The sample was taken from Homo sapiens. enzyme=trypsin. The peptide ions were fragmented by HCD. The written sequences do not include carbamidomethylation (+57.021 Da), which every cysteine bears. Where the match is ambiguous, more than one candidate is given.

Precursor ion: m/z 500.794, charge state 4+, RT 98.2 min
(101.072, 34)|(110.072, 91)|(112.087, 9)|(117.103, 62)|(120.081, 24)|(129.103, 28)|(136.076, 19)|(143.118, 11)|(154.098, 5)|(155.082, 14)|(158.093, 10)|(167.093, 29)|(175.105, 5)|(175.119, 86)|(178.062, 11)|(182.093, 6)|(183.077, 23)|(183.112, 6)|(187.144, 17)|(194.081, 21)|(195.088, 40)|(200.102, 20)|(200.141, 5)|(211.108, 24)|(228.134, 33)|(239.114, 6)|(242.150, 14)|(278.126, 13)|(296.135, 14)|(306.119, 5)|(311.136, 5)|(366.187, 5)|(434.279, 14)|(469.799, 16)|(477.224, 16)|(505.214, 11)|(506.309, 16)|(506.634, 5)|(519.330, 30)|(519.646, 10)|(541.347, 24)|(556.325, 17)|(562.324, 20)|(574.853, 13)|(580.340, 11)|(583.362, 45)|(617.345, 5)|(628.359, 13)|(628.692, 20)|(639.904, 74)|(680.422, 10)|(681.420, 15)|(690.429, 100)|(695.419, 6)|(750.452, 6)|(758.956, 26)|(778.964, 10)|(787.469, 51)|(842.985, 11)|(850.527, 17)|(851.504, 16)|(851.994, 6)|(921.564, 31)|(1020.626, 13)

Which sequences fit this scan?
1. VQAQGHTLQVAGLRGPVLR, 0.99

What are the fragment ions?
imm. Q = 101.072; imm. H = 110.072; imm. R-NH3 = 112.087; GP internal = 155.082; y1-NH3 = 158.093; GH-CO internal = 167.093; y1 = 175.119; GH internal = 195.088; QA internal = 200.102; a2 = 200.141; b2-NH3 = 211.108; b2 = 228.134; HT internal = 239.114; LQ internal = 242.150; GHT-H2O internal = 278.126; GHT internal = 296.135; y8(2+) = 434.279; y9(2+) = 469.799; y14(3+) = 506.309; y10(2+) = 519.330; y5 = 541.347; y11-NH3(2+) = 574.853; y11(2+) = 583.362; y12(2+) = 639.904; y6-NH3 = 680.422; y13-H2O(2+) = 681.420; y13(2+) = 690.429; y14-NH3(2+) = 750.452; y14(2+) = 758.956; y15(2+) = 787.469; y16-NH3(2+) = 842.985; y8-NH3 = 850.527; y16(2+) = 851.504; y9-NH3 = 921.564; y10-NH3 = 1020.626

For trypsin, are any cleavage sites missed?
1, after R14.